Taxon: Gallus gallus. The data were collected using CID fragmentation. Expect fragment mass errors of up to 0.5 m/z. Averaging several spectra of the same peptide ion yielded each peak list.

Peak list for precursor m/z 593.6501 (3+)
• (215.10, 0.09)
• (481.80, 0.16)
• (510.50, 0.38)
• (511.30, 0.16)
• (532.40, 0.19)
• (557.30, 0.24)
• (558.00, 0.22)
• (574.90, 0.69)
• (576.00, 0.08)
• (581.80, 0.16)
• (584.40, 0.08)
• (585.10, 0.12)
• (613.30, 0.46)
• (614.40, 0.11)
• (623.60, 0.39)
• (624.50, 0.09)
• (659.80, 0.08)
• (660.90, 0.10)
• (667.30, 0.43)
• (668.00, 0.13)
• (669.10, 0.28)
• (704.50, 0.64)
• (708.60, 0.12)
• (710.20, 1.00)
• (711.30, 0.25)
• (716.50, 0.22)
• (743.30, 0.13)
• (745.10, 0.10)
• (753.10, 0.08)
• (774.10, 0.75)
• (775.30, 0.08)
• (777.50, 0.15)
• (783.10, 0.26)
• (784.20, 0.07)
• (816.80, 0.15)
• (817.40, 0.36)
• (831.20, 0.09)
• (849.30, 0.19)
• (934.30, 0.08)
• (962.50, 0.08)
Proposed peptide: TLEVASTFLTCPQIQK
Confidence: probable, 90%
Modifications: none
Share of listed intensity explained: 48%
Backbone bonds with an ion: 8 of 15
Assignments: 613.30 y5, 716.50 y6, 817.40 y7, 669.10 y12 2+, 783.10 y14 2+, 215.10 b2, 849.30 b8, 962.50 b9, 481.80 b9 2+, 532.40 b10 2+, 753.10 b14 2+, 816.80 b15 2+, 659.80 y12-H2O 2+, 774.10 y14-H2O 2+, 574.90 b11-H2O 2+, 623.60 b12-H2O 2+, 614.40 y5 13C